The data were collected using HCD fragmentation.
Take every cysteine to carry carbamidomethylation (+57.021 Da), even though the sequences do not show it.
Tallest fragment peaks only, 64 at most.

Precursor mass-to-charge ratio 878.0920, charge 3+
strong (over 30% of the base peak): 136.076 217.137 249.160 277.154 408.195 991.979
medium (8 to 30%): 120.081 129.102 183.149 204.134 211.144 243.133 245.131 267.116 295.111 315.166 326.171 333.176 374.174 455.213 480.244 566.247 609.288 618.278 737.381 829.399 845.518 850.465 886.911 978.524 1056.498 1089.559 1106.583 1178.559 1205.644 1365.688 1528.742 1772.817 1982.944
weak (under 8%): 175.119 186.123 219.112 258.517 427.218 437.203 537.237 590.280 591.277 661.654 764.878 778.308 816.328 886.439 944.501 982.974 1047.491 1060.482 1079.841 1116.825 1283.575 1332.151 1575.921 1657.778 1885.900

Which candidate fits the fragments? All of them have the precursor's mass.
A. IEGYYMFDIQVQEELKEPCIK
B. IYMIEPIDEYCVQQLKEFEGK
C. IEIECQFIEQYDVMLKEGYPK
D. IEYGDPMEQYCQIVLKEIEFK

Answer B: IYMIEPIDEYCVQQLKEFEGK. Match counts for b and y ions: 1 for A, 23 for B, 1 for C and 2 for D.

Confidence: very high, 99%
What each peak is:
- Imm-F, 120.081
- y1-H2O, 129.102
- Imm-Y, 136.076
- int. PI-CO, 183.149
- y2-H2O, 186.123
- y2, 204.134
- int. PI, 211.144
- int. MI-CO, 217.137
- int. IE, 243.133
- int. MI, 245.131
- a2, 249.160
- int. YM-CO, 267.116
- b2, 277.154
- int. YM, 295.111
- y3-H2O, 315.166
- int. PID, 326.171
- y3, 333.176
- int. MIE, 374.174
- b3, 408.195
- int. EPID, 455.213
- y4, 480.244
- int. YMIE, 537.237
- y5-H2O, 591.277
- y5, 609.288
- int. PIDEY, 618.278
- y6, 737.381
- y12++, 764.878
- int. PIDEYC, 778.308
- y13++, 829.399
- y7, 850.465
- y14++, 886.911
- y8, 978.524
- y16-H2O++, 982.974
- y16++, 991.979
- y17-H2O++, 1047.491
- y17++, 1056.498
- y9-NH3, 1089.559
- y9, 1106.583
- y19++, 1178.559
- y10, 1205.644
- y11, 1365.688
- y12, 1528.742
- y13, 1657.778
- y14, 1772.817
- y15, 1885.900
- y16, 1982.944